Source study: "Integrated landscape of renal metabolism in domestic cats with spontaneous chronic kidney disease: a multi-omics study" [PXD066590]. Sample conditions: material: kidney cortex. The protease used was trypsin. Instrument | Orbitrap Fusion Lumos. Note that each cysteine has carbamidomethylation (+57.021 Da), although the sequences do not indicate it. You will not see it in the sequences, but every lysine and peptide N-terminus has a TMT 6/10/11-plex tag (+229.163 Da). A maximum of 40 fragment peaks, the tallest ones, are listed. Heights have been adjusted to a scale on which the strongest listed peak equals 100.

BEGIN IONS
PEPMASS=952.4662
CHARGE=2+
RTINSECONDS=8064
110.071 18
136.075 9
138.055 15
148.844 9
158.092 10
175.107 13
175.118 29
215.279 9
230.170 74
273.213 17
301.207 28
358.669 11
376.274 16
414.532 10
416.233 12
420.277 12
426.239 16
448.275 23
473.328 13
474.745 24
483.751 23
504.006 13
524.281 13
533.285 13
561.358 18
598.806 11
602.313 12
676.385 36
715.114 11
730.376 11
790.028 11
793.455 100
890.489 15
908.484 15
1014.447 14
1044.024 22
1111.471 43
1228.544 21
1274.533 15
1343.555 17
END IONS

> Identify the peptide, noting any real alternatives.
AFLDCCN[Deamidated]YITQLR (prob. 0.99)

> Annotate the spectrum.
793.455 -> y6; 230.170 -> intact tag; 1111.471 -> b7; 676.385 -> b4; 175.118 -> y1; 301.207 -> b1; 448.275 -> b2; 1228.544 -> y9; 561.358 -> b3; 273.213 -> a1; 1274.533 -> b8; 908.484 -> y7; 420.277 -> a2; 158.092 -> y1-NH3; 136.075 -> Y immonium

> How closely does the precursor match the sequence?
The calculated m/z is 952.4658, so the error is +0.4 ppm.

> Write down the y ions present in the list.
y1, y6, y7 and y9.

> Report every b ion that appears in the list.
b1, b2, b3, b4, b7 and b8.